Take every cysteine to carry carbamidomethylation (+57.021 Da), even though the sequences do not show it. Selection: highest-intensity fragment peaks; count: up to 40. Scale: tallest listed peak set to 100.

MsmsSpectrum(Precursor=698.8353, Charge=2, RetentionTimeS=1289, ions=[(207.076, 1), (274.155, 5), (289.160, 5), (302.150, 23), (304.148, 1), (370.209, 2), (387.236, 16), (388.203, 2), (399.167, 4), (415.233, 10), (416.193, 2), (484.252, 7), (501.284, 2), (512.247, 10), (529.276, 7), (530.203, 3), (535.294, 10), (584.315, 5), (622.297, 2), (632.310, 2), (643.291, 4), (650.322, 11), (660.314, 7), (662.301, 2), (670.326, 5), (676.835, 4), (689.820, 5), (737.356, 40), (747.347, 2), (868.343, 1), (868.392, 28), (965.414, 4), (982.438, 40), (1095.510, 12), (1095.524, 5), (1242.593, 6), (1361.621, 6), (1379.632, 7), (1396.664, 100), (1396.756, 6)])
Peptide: GPFLNMSDFVNR [very strong]
Molecular formula: C62H93N17O18S | Bonds covered: 9 of 11 | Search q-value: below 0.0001 | Measured neutral mass: 1395.656 Da | Residues the ladder does not order: F9-V10, N11-R12
Peak assignments: a_3 274.16, y_2 289.16, b_3 302.15, a_4 387.24, b_4 415.23, a_5 501.28, b_5-NH3 512.25, b_5 529.28, y_4 535.29, y_5-H2O 632.31, b_6-NH3 643.29, y_5 650.32, b_6 660.31, y_11^2 670.33, y_6 737.36, b_7 747.35, y_7 868.39, y_8-NH3 965.41, y_8 982.44, y_9 1095.52, y_10 1242.59, p 1396.66

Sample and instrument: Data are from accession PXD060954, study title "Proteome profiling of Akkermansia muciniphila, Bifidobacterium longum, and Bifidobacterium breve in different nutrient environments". Sample species: Akkermansia muciniphila ATCC BAA-835. Sample details: strain: ATCC BAA-835; treatment: monoculture; medium: BHI base medium; material: cell pellet; time: 24 h. Peptides were generated by digestion with trypsin. The mass spectrometer was timsTOF Pro.